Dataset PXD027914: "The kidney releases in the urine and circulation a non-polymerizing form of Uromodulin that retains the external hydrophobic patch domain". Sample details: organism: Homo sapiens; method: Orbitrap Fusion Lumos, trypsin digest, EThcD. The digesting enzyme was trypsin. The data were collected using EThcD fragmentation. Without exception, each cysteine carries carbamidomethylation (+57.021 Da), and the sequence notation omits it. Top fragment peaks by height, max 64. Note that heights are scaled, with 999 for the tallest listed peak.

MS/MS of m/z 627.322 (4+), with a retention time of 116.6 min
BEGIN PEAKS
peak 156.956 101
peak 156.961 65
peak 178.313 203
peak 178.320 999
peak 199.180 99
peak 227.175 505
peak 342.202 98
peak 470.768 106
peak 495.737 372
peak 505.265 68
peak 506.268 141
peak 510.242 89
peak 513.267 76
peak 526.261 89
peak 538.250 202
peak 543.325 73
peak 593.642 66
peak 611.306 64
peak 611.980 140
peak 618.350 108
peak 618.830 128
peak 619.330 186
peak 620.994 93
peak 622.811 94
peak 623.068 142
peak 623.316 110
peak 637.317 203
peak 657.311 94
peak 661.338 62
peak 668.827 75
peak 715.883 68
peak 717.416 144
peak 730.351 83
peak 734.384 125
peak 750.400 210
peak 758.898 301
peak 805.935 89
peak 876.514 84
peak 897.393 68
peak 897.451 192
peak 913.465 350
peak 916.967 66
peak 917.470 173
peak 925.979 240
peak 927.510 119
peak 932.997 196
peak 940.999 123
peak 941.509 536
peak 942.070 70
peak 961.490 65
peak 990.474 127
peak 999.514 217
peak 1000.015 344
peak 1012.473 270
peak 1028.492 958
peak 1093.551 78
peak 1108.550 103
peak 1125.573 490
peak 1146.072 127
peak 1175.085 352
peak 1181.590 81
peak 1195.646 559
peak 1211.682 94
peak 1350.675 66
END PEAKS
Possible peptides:
1) QADQHYHIPLLLSPYGFSTYR (90%)
PTMs: none | Calculated monoisotopic mass: 2505.2441 Da | Cleavages seen: 9 of 20 | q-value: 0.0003 | Observed mass: 2505.259 Da
Peak labels: y8^2 at 495.737, b13^3 at 506.268, z4 at 510.242, y4 at 526.261, b16^3 at 611.980, precursor-H2O^4 at 622.811, precursor-H2O^4+i at 623.068, precursor-H2O^4+2i at 623.316, z5 at 657.311, y6 at 730.351, b13^2 at 758.898, z14^2 at 805.935, c7 at 897.393, b16^2 at 917.470, c16^2 at 925.979, y8 at 990.474, c17^2 at 999.514, c17^2+i at 1000.015, c19^2 at 1093.551, z19^2 at 1146.072, c20^2 at 1175.085, z20^2 at 1181.590
Further peaks fit a co-eluting peptide: LIDYLVDEFK [z=2] - b2 at 227.175, b3 at 342.202, b4 at 505.265, y4 at 538.250, b5 at 618.350, y5 at 637.317, b6 at 717.416, y6 at 750.400, y7 at 913.465, b8 at 961.490, y8 at 1028.492, b9 at 1108.550